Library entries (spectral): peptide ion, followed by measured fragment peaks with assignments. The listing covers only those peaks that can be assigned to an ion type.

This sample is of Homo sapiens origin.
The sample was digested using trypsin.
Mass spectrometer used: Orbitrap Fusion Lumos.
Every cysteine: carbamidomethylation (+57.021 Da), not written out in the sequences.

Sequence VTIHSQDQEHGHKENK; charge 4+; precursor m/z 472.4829
101.071,19.0 (imm. Q)
110.072,100.0 (imm. H)
129.104,47.3 (y1-H2O)
130.086,9.1 (y1-NH3)
131.083,15.2 (y2++)
147.113,13.4 (y1)
173.130,19.9 (a2)
187.145,52.0 (internal-TI-CO)
201.124,11.3 (b2)
215.138,10.1 (internal-TI)
216.098,12.6 (internal-SQ)
251.151,19.2 (internal-IH)
261.155,31.8 (y2)
334.186,10.4 (internal-TIH-H2O)
352.201,20.5 (internal-TIH)
425.221,13.3 (y7++)
525.242,75.3 (y13+++)
562.941,20.1 (y14+++)
563.274,24.6 (y14+++ isotope)
596.625,47.9 (y15+++)
709.825,14.3 (y12-H2O++)
710.328,16.1 (y12-NH3++)
712.364,13.0 (y6)
718.833,71.8 (y12++)
778.357,20.8 (y13-H2O++)
787.364,51.5 (y13++)
ID confidence: 99%

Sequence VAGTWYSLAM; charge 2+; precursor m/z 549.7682
104.054,18.9 (imm. M)
136.077,5.5 (imm. Y)
143.119,9.1 (a2)
150.059,100.0 (y1)
157.134,3.4 (internal-LA-CO)
159.093,7.1 (imm. W)
171.114,9.9 (b2)
173.130,5.8 (internal-SL-CO)
185.130,7.2 (internal-LA)
201.124,8.2 (internal-SL)
221.097,50.2 (y2)
228.136,2.2 (b3)
233.093,2.5 (internal-YS-H2O)
251.104,1.7 (internal-YS)
270.124,1.6 (internal-TW-H2O)
272.162,6.0 (internal-SLA)
288.136,2.7 (internal-TW)
311.173,3.1 (b4-H2O)
322.156,2.3 (internal-WY-CO)
327.147,3.5 (internal-GTW-H2O)
329.184,4.3 (b4)
334.181,1.6 (y3)
345.160,2.1 (internal-GTW)
346.179,5.1 (internal-YSL-H2O)
350.152,3.1 (internal-WY)
364.190,2.5 (internal-YSL)
416.196,2.4 (internal-AGTW)
419.173,2.6 (internal-WYS-H2O)
421.215,2.0 (y4)
435.227,2.9 (internal-YSLA)
437.181,2.0 (internal-WYS)
497.253,5.0 (b5-H2O)
515.267,4.5 (b5)
566.273,5.6 (y5-H2O)
584.283,5.9 (y5)
660.315,4.6 (b6-H2O)
678.327,2.6 (b6)
747.350,15.5 (b7-H2O)
765.360,3.4 (b7)
860.431,4.9 (b8-H2O)
931.468,1.7 (b9-H2O)
ID confidence: 99%